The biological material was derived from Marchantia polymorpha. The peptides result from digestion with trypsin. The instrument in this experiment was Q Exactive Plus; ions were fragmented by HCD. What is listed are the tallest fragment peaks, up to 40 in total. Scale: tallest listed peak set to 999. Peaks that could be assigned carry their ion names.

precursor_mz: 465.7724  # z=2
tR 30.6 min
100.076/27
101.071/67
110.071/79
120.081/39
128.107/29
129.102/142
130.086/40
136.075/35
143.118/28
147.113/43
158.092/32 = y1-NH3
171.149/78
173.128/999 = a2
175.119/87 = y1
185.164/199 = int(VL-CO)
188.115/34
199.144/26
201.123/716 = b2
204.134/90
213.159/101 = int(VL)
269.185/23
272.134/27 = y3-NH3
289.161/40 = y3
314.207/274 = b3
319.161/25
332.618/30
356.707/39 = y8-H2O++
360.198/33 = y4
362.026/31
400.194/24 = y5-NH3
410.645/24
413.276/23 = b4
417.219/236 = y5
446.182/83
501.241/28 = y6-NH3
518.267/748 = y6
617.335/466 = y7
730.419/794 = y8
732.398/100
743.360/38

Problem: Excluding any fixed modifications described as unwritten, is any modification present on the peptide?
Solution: The answer is no.

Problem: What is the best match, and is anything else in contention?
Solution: TVLVTGAGGR - almost certain

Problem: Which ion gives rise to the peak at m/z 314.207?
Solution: The identity of the m/z 314.207 peak is b3: the first 3 residues (TVL), charge 1+.

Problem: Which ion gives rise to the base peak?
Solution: m/z 173.128 = a2; the first 2 residues (TV), charge 1+, minus CO.

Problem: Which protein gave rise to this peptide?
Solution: NAD(P)-binding domain-containing protein (AXG93_3437s1150, A0A176W1I1), residues 103 to 112.